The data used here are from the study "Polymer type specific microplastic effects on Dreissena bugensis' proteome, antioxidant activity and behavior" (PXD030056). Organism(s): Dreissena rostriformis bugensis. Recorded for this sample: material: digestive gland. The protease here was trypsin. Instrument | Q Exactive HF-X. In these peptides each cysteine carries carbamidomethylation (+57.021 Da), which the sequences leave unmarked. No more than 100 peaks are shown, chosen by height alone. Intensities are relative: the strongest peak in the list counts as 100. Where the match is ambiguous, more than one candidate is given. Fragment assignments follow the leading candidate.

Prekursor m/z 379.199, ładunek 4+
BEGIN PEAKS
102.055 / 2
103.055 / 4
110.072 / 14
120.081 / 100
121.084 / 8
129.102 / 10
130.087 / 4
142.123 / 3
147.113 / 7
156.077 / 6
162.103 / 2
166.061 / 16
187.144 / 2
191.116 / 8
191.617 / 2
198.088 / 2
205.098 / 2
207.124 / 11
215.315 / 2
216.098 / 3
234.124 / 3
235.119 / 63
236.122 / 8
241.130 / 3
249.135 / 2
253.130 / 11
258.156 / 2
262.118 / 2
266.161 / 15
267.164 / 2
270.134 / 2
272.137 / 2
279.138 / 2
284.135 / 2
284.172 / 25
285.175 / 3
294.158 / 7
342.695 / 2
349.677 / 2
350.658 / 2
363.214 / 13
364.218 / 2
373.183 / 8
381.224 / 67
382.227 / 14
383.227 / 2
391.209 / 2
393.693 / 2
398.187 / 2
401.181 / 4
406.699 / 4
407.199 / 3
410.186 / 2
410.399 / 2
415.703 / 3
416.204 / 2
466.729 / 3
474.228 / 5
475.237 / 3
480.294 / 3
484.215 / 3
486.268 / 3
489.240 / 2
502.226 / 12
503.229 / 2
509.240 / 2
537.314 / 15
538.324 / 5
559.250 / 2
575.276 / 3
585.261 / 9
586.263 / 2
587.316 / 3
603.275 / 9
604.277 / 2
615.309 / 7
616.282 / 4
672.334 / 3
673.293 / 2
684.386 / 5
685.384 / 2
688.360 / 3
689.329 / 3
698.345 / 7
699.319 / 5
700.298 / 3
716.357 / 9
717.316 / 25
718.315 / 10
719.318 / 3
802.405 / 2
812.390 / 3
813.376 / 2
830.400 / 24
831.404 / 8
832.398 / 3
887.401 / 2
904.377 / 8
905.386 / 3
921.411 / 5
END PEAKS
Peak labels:
y1+ +K: 147.113
y2+ +H: 284.172
y3+ +P: 381.224
y3++: 191.116
y4+ +V: 480.294
y5+ +G: 537.314
y6+ +F: 684.386
y6++: 342.695
b4+: 486.268
b5+ +E: 615.309
b6+ +T: 716.357
b7+ +N: 830.400
b7++: 415.703
b8++ +F: 489.240
y1-H2O+: 129.102
y1-NH3+: 130.087
y2-H2O+: 266.161
y3-H2O+: 363.214
b6-H2O+: 698.345
b6-H2O++: 349.677
b7-H2O+: 812.390
b7-NH3+: 813.376
b7-H2O++: 406.699
b9-NH3++: 509.240
a2+: 187.144
a5+: 587.316
a6+: 688.360
a7+: 802.405
int. TN-H2O: 198.088
int. FG: 205.098
int. PH-CO: 207.124
int. TN: 216.098
int. NF-CO: 234.124
int. PH: 235.119
int. TR: 258.156
int. NF: 262.118
int. RD: 272.137
int. TRD: 373.183
int. GVPH: 391.209
int. RDE: 401.181
int. TRDE: 502.226
E immonium: 102.055
H immonium: 110.072
F immonium: 120.081
F immonium isotope: 121.084
y3++ isotope: 191.617
int. PH isotope: 236.122
y2-H2O+ isotope: 267.164
y2+ isotope: 285.175
y3-H2O+ isotope: 364.218
y3+ isotope: 382.227
y3+ 2nd isotope: 383.227
b7-H2O++ isotope: 407.199
b7++ isotope: 416.204
int. TRDE isotope: 503.229
y6+ isotope: 685.384
b7+ isotope: 831.404
Proposed peptides: {"LTRDETNFGVPHK": "99%"}
Formula: C66H104N20O21; Theoretical neutral mass: 1512.7685 Da; Cleavages seen: 9 of 12; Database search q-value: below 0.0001; Source protein: Small ribosomal subunit protein RACK1 (DPMN_025472, A0A9D4LPD0)